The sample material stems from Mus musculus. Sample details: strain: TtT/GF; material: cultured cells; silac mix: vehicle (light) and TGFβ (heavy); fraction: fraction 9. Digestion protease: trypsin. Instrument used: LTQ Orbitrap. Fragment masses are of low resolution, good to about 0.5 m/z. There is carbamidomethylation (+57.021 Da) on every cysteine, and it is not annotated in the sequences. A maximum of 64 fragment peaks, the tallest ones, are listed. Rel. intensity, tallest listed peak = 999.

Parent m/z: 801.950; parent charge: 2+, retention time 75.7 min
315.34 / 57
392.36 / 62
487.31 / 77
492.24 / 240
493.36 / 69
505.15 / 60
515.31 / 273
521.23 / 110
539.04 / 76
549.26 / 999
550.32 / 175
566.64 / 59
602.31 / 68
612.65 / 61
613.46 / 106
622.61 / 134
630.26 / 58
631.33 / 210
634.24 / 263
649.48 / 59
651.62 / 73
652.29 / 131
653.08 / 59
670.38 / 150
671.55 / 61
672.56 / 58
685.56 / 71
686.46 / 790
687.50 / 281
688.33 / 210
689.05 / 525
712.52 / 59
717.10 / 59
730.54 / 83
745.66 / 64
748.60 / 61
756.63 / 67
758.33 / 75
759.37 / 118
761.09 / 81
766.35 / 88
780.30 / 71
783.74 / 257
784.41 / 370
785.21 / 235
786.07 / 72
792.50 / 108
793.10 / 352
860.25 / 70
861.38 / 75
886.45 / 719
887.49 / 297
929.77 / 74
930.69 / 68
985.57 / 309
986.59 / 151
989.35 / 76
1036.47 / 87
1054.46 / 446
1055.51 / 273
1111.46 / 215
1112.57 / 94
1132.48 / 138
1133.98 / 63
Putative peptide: LLDEFVSLHGPTLR[Label:13C(6)] [0.99]
Modifications: a heavy SILAC label on R14
Explained intensity: 57%
Bond coverage: 8 of 13
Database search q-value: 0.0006
Species: Mus musculus
Neutral mass: 1601.885 Da
Peaks accounted for: y4+ at 492.24, y5+ at 549.26, y5+ M+1 at 550.32, y11++ at 631.33, y6+ at 686.46, y6+ M+1 at 687.50, y12++ at 689.05, prec-H2O++ at 793.10, y8+ at 886.45, y8+ M+1 at 887.49, y9+ at 985.57, y9+ M+1 at 986.59, b9-H2O+ at 1036.47, b9+ at 1054.46, b9+ M+1 at 1055.51, b10+ at 1111.46, b10+ M+1 at 1112.57, y10+ at 1132.48